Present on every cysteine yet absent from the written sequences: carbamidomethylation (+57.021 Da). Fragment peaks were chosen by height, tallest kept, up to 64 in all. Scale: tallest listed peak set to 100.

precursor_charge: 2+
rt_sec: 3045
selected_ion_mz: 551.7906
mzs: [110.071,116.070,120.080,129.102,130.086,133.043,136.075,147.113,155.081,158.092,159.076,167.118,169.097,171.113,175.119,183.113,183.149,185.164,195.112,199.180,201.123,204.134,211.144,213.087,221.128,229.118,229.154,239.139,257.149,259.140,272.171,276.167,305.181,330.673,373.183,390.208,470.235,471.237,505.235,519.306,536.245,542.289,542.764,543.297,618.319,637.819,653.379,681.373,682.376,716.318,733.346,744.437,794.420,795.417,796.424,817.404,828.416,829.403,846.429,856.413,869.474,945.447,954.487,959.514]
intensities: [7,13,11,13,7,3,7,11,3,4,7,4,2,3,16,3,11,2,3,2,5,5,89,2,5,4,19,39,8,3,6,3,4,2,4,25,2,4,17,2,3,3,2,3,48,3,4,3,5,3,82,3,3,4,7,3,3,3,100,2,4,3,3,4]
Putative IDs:
1. (ac)-TLLDIDNTR	99%
Elemental formula: C46H79N13O18
Calculated mass: 1101.5666 Da
Error: +0.0 ppm
Intensity explained: 59%
Protein: Keratin, type I cytoskeletal 9 (KRT9, P35527)
Precursor neutral mass: 1101.567 Da
Peak identities: [(846.429, "y(7)"), (733.346, "y(6)"), (618.319, "y(5)"), (239.139, "b(2)-H2O"), (390.208, "y(3)"), (229.154, "a(2)"), (505.235, "y(4)"), (175.119, "y(1)"), (116.070, "a(1)"), (257.149, "b(2)"), (201.123, "internal LD-CO"), (229.118, "internal LD"), (373.183, "y(3)-NH3"), (158.092, "y(1)-NH3"), (959.514, "y(8)"), (716.318, "y(6)-NH3"), (276.167, "y(2)"), (829.403, "y(7)-NH3"), (828.416, "y(7)-H2O"), (259.140, "y(2)-NH3")]

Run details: Source species: Homo sapiens. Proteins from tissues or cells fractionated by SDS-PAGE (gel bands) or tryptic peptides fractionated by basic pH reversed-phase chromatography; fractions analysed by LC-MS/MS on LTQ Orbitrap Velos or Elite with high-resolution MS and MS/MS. Recorded for this sample: clinical group: histologically normal; time: adult; material: prostate; extract: SDS-PAGE gel protein fractionation; method: gel fractionation, LTQ Orbitrap Elite; fraction: 02. Digestion protease: trypsin. Peptide fragmentation: HCD.